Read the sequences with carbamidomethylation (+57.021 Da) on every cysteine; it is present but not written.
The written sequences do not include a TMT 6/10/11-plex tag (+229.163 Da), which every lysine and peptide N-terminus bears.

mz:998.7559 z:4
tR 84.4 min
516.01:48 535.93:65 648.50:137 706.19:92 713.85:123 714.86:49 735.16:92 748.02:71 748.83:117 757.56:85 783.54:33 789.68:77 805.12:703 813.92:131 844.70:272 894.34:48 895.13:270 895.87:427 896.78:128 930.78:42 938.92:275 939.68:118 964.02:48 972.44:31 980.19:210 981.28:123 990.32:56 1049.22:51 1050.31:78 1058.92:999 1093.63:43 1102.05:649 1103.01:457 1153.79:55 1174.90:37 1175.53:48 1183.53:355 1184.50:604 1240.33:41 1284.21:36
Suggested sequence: SGSEYNLPAFMSLYSPTETPSGSSTTPSSGRPLK, probability 90%
PTMs: only the fixed ones
Calculated monoisotopic mass: 3990.9927 Da
Cleavages seen: 9 of 33
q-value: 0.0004
Source protein: Protein bassoon (Bsn, O88737)
Stretches of unproven order: S1-F10, P16-E18, P20-T26, P27-K34
Marked peaks:
1058.92 → y19++
1102.05 → y20++
1183.53 → y21++
938.92 → b15++
844.70 → y15++
895.13 → y16++
648.50 → b10++
813.92 → b13++
713.85 → b11++
706.19 → y19+++
735.16 → y20+++ or b5-H2O+
757.56 → b12++
789.68 → y21+++
535.93 → y8++
1240.33 → y22++

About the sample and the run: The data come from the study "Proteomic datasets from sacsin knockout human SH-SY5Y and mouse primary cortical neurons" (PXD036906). Sample from Mus musculus. The study asks how loss of sacsin, the protein mutated in the inherited cerebellar ataxia ARSACS, causes cellular deficits. Sacsin knockout and wild type human SH-SY5Y cells and mouse primary cortical neurons were profiled by proteome, phosphoproteome, kinome and surfaceome analyses. The single run here is a TMT-multiplexed primary neuron proteome search result that combines both genotypes. The proteins had been digested by trypsin. Fragmentation was done with CID. The fragment scans are low resolution (about ±0.5 m/z).